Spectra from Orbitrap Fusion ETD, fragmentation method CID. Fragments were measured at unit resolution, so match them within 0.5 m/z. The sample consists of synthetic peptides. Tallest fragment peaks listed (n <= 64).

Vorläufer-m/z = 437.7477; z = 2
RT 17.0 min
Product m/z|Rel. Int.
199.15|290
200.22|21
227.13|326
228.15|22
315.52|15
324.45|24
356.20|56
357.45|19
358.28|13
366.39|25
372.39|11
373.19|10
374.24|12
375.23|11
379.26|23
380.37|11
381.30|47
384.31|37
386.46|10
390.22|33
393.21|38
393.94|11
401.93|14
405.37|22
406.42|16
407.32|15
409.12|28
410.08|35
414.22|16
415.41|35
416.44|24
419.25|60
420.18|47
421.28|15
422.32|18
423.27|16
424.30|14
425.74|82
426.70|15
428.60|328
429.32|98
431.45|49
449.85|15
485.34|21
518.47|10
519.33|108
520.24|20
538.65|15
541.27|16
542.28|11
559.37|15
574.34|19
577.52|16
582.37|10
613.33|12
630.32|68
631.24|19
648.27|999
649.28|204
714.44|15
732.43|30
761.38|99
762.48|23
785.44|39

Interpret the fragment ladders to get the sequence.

At charge 2+, a precursor m/z of 437.7477 gives a neutral mass of 873.481 Da.

y ladder, read from the C-terminal end, beginning with water plus a proton (19.018):
y ion 390.22: +371.20 = a gap, left open
y ion 519.33: +129.11 = E
y ion 648.27: +128.94 = E
y ion 761.38: +113.11 = L/I
From the final y ion to the full peptide (MH+): 113.11 = L/I

In the b series, reading runs from the N-terminus and begins at a proton (1.007):
b2 227.13: +226.12 = a mass that would fit E + P, or L/I + L/I
b3 356.20: +129.07 = E
b4 485.34: +129.14 = E
b ion 785.44: +300.10 = a mass that would fit H + Y, or N + W
Final b -> MH+ less water: 71.04 = A

That gives LLEE[300.10]A; these steps do not settle the rest. Any L could be I.

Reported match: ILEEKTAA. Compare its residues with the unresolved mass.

300.10 = KTA (calculated 300.180)
Its calculated mass is 873.481 Da, and the precursor gives 873.481.

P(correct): 0.99
Matched peaks: 390.22 y4 | 519.33 y5 | 648.27 y6 | 761.38 y7 | 381.30 y7²⁺ | 227.13 b2 | 356.20 b3 | 485.34 b4 | 785.44 b7 | 630.32 y6-H2O | 199.15 a2 | 428.60 prec-H2O²⁺ | 520.24 y5 iso1 | 649.28 y6 iso1 | 762.48 y7 iso1